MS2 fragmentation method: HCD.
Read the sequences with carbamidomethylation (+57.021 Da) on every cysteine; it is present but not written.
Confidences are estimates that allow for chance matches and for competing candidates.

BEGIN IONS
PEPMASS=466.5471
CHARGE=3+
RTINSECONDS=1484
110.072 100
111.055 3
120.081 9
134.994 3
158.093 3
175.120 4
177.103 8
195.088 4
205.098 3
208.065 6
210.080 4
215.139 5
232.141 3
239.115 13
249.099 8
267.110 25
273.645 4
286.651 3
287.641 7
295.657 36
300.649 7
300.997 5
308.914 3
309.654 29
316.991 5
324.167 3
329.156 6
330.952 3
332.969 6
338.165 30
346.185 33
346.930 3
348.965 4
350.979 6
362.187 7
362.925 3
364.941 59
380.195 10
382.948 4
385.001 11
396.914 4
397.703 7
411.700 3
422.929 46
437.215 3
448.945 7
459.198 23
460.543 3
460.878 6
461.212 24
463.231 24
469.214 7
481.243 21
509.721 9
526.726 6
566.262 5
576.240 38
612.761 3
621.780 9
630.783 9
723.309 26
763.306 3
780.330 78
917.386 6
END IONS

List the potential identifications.
HEITHGFDDNGR
ID confidence: very strong, 99%

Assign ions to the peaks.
{"y1": 175.120, "y2": 232.141, "y3": 346.185, "y4": 461.212, "y5": 576.240, "y6": 723.309, "y7": 780.330, "y8": 917.386, "y8^2": 459.198, "y9^2": 509.721, "y10^2": 566.262, "y11^2": 630.783, "b2": 267.110, "b3": 380.195, "b4": 481.243, "b5^2": 309.654, "b6^2": 338.165, "b7^2": 411.700, "b8^2": 469.214, "b9^2": 526.726, "y1-NH3": 158.093, "y3-NH3": 329.156, "y7-NH3": 763.306, "y11-H2O^2": 621.780, "b2-H2O": 249.099, "b3-H2O": 362.187, "b4-H2O": 463.231, "b5-H2O^2": 300.649, "a2": 239.115, "parent-H2O^3": 460.543, "GF-CO internal": 177.103, "HG internal": 195.088, "GF internal": 205.098, "IT internal": 215.139, "Imm-H": 110.072, "Imm-F": 120.081, "parent-H2O^3 13C": 460.878}

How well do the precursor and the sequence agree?
The m/z calculates to 466.5446, so the error is +5.3 ppm.

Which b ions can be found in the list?
b2, b3, b4, b5, b6, b7, b8 and b9.

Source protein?
Neprilysin (MME, P08473), residues 584 to 595; the same sequence is also encoded elsewhere (other genes: 1).

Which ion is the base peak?
At m/z 110.072 the ion is Imm-H, which denotes the immonium ion of histidine.